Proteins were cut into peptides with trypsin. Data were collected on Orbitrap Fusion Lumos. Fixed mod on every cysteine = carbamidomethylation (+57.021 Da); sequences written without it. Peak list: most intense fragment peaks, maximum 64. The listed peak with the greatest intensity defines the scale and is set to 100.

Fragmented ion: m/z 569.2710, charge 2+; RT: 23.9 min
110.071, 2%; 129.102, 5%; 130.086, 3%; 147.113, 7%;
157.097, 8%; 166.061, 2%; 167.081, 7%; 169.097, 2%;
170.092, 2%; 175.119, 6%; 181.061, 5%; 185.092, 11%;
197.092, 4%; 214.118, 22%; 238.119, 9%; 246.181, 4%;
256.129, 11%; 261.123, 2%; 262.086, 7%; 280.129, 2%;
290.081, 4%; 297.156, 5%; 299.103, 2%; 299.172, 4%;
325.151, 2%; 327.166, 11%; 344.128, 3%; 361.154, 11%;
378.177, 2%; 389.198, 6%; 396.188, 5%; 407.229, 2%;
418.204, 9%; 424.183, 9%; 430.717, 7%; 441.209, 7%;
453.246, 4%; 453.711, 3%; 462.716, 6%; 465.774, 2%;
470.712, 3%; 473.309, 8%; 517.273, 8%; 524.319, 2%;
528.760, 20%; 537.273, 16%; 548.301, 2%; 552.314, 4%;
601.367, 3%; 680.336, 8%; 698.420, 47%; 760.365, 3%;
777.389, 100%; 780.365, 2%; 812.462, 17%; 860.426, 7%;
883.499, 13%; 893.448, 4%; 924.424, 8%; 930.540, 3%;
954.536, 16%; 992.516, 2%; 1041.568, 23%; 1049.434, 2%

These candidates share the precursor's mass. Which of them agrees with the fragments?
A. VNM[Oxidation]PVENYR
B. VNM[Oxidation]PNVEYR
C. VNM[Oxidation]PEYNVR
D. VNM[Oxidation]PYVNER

D
Matched b and y ion counts: 8 for A, 8 for B, 8 for C and 10 for D.

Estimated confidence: 0.99
Annotation: 777.389 (y6); 214.118 (b2); 537.273 (parent-CH4SO++); 361.154 (b3); 418.204 (y3); 680.336 (y5); 517.273 (y4); 924.424 (y7); 430.717 (y7-CH4SO++); 860.426 (y7-CH4SO); 389.198 (y6++); 462.716 (y7++); 175.119 (y1); 297.156 (b3-CH4SO); 197.092 (b2-NH3); 760.365 (y6-NH3); 453.711 (y7-H2O++); 344.128 (b3-NH3)